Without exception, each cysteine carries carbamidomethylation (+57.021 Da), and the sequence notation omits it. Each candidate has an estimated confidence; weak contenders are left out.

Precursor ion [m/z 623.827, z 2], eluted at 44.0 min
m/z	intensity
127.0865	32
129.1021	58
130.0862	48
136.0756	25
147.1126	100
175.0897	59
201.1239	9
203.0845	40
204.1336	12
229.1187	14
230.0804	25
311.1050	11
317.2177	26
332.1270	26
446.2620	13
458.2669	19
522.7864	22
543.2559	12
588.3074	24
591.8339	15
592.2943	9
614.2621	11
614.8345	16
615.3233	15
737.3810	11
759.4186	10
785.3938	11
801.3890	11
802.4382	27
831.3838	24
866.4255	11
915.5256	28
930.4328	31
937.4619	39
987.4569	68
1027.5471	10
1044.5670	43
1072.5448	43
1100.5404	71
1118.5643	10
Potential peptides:
* AMELAREEGIK (99%)
Molecular formula: C52H91N15O18S
Theoretical neutral mass: 1245.6387 Da
Matched intensity: 70%
Backbone bonds with an ion: 8 of 10
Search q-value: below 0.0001
Observed mass: 1245.639 Da
Peak assignments: y1+ at 147.1126, y3+ at 317.2177, y4+ at 446.2620, y7+ at 802.4382, y8+ at 915.5256, y8++ at 458.2669, y9+ at 1044.5670, y9++ at 522.7864, y10++ at 588.3074, b2+ at 203.0845, b3+ at 332.1270, b7+ at 801.3890, b8+ at 930.4328, b9+ at 987.4569, b10+ at 1100.5404, y1-H2O+ at 129.1021, y1-NH3+ at 130.0862, y9-NH3+ at 1027.5471, a2+ at 175.0897, a10+ at 1072.5448

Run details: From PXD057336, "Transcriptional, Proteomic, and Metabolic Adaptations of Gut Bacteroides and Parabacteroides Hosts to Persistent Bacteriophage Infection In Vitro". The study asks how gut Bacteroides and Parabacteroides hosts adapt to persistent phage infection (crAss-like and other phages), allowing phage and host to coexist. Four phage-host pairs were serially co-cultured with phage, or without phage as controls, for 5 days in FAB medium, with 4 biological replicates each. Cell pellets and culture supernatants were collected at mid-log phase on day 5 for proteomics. Enzyme: trypsin. Acquisition details: instrument Orbitrap Exploris 480, fragmentation HCD.